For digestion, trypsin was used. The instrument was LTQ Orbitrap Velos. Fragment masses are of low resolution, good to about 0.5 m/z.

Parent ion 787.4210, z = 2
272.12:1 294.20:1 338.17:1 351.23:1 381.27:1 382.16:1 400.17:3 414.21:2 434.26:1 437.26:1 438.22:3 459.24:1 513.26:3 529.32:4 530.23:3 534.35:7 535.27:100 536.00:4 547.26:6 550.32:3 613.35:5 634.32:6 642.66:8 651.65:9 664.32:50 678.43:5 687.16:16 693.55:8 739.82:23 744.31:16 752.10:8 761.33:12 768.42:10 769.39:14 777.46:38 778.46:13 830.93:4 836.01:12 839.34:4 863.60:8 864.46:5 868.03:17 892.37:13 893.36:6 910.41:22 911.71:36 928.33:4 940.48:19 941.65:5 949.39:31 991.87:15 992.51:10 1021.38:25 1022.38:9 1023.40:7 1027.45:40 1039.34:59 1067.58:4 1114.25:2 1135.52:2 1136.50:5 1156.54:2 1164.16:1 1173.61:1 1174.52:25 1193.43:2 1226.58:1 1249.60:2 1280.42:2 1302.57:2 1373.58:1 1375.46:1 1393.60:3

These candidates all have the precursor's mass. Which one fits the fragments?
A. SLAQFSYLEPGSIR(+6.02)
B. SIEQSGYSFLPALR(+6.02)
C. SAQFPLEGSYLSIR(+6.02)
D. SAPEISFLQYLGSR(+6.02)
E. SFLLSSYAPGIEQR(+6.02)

A, i.e. SLAQFSYLEPGSIR(+6.02). How many b and y ions match? 24 for A, 6 for B, 7 for C, 5 for D and 7 for E.

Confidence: high, 99%
Fragment assignments:
y2+: 294.20
y4+: 438.22
y5+: 535.27
y6+: 664.32
y7+: 777.46
y8+: 940.48
y9+: 1027.45
y10+: 1174.52
y11+: 1302.57
y11++: 651.65
y12++: 687.16
y13++: 744.31
b3+: 272.12
b4+: 400.17
b5+: 547.26
b6+: 634.32
b8+: 910.41
b9+: 1039.34
b10+: 1136.50
b13+: 1393.60
y10-H2O+: 1156.54
y12-H2O++: 678.43
b5-H2O+: 529.32
b8-H2O+: 892.37
b9-H2O+: 1021.38
y8+ M+1: 941.65
b9-H2O+ M+1: 1022.38